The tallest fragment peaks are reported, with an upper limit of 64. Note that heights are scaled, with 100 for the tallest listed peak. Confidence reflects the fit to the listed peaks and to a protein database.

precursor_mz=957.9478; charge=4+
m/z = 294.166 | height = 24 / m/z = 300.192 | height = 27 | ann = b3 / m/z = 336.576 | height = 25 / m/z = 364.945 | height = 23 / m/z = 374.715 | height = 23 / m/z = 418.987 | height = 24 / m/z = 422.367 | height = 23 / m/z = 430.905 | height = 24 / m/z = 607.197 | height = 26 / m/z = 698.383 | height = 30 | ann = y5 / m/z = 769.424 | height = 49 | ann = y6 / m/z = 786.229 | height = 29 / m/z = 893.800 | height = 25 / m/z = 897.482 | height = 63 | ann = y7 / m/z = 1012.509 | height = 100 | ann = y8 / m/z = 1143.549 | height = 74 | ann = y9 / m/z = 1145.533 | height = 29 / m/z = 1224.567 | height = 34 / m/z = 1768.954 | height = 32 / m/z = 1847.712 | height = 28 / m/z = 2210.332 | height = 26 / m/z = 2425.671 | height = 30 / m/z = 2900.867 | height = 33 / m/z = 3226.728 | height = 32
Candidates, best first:
1. LVSLSEQNLVDC[Carbamidomethyl]SRPEGNEGC[Carbamidomethyl]NGGLMDQAFQYIK (uncertain)
Neutral mass: 3827.762 Da

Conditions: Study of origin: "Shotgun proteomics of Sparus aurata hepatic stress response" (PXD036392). This one is from Sparus aurata. Enzymatic digestion was performed using trypsin. Instrument | Q Exactive.